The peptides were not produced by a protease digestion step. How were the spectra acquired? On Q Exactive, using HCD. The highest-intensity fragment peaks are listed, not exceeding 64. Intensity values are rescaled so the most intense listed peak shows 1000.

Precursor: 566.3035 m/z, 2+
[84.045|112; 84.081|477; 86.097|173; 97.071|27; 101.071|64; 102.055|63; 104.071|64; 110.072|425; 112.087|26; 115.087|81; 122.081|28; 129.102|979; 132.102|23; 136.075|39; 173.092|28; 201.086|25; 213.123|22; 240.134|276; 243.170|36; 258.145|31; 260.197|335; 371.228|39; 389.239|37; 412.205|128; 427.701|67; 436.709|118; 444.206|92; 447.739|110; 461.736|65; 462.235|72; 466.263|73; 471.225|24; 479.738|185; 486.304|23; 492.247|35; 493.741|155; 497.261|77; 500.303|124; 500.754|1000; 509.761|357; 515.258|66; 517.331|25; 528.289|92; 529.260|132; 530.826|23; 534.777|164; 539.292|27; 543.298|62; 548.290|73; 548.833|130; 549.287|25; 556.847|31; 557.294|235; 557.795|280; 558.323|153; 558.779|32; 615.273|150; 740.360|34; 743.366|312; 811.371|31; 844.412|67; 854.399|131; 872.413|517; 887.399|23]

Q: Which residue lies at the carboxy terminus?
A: Leucine or isoleucine (L/I)

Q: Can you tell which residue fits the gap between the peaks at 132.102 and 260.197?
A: Difference 128.095, in line with lysine (K) (residue mass 128.095).

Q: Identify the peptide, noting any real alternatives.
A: AEREEKEKL (firm, 98%)

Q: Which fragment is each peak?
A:
* 132.102 = y1
* 260.197 = y2
* 389.239 = y3
* 517.331 = y4
* 466.263 = y7²⁺
* 201.086 = b2
* 615.273 = b5
* 743.366 = b6
* 872.413 = b7
* 436.709 = b7²⁺
* 500.754 = b8²⁺
* 243.170 = y2-NH3
* 371.228 = y3-H2O
* 500.303 = y4-NH3
* 854.399 = b7-H2O
* 427.701 = b7-H2O²⁺
* 492.247 = b8-NH3²⁺
* 173.092 = a2
* 844.412 = a7
* 557.294 = parent-H2O²⁺
* 557.795 = parent-NH3²⁺
* 240.134 = int EK-H2O
* 258.145 = int EK
* 84.045 = imm E-H2O
* 84.081 = imm K-NH3
* 86.097 = imm L/I
* 102.055 = imm E
* 112.087 = imm R-NH3

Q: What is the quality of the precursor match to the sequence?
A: The m/z should be 566.3039 in theory, so the error is -0.6 ppm.

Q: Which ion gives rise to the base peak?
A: The ion at m/z 500.754 is b8²⁺, corresponding to the first 8 residues (AEREEKEK), charge 2+.

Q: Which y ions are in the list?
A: y1, y2, y3, y4 and y7.